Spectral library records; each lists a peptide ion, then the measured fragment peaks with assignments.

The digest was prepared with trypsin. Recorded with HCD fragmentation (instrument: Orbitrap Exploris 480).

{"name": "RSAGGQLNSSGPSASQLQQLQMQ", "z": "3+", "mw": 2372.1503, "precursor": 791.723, "Mz": [1727.836,1598.795,1571.823,1485.716,1357.658,1339.661,1270.617,1199.583,1015.498,958.477,930.482,928.466,927.962,919.455,918.956,871.444,853.437,799.904,784.409,743.366,734.356,670.372,642.374,629.313,627.309,626.809,612.287,591.288,557.282,519.263,498.271,481.245,471.226,436.225,429.224,427.220,406.177,392.710,388.167,370.210,353.185,352.200,331.199,329.185,315.180,279.146,278.137,278.119,261.093,260.108,242.152,240.099,235.110,225.125,224.105,216.100,207.115,167.083,147.085,147.078,136.077,130.051,129.104,129.067], "RelativeIntensity": [6,8,6,11,7,6,16,10,44,37,7,10,7,9,7,13,6,12,36,7,6,20,9,6,8,5,6,8,32,6,6,6,5,7,6,9,7,6,14,24,12,5,5,6,7,5,5,72,10,5,23,5,7,7,7,7,5,6,6,100,5,42,7,5], "label": ["","b17","","b16","b15","","b14","b13","b11","b10","a10","b19²⁺ 13C","b19²⁺","b19-NH3²⁺","b19-H2O²⁺","b9","b9-H2O","b17²⁺","b8","b16²⁺","b16-H2O²⁺","b7","a7","","","b14-H2O²⁺","","b13-H2O²⁺","b6","y4","internal QLQQ","","b10-NH3²⁺","b9²⁺","b5","b9-H2O²⁺","y3","b8²⁺","y3-H2O","internal QLQ","","","","internal SQL","b3","b6²⁺","","y2","y2-NH3","y2-H2O","internal QL","","","","","internal SQ","","","","y1","","y1-NH3","","y1-H2O"]}
Chance of being right: 99%